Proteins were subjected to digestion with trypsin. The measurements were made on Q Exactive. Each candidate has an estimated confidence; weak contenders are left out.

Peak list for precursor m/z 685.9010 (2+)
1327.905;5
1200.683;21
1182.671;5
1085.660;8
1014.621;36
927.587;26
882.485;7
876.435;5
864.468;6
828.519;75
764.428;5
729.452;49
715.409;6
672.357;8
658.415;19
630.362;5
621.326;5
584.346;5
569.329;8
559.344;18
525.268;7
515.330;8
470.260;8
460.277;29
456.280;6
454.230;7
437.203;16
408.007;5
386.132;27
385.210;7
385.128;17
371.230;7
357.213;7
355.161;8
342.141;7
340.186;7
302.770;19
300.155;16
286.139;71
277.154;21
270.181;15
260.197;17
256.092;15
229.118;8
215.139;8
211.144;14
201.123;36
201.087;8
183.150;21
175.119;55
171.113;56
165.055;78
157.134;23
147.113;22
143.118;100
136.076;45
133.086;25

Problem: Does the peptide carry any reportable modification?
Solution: No modifications to list.

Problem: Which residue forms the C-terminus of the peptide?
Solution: Residue: lysine (K).

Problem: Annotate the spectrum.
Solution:
143.12: a(2)
828.52: y(8)
286.14: b(3)
171.11: b(2)
729.45: y(7)
1014.62: y(10)
201.12: int(ID-28)
460.28: y(4)
927.59: y(9)
147.11: y(1)
1200.68: y(12)
658.42: y(6)
559.34: y(5)
260.20: y(2)
300.16: int(IDA)
270.18: int(VVA)
201.09: int(AE)
1085.66: y(11)
229.12: int(ID)
525.27: b(6)-18
371.23: y(3)-18
357.21: int(ASVV)
1182.67: y(12)-18

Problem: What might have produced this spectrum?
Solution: GIDASVVAVVAELK
Match confidence: secure

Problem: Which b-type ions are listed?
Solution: b2 and b3.

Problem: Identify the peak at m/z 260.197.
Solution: The ion observed at m/z 260.197 is y(2). It represents the last 2 residues (LK), charge 1+.

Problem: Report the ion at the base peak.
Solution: Identity of m/z 143.118: a(2) - the first 2 residues (GI), charge 1+, minus CO.

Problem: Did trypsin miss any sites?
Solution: No.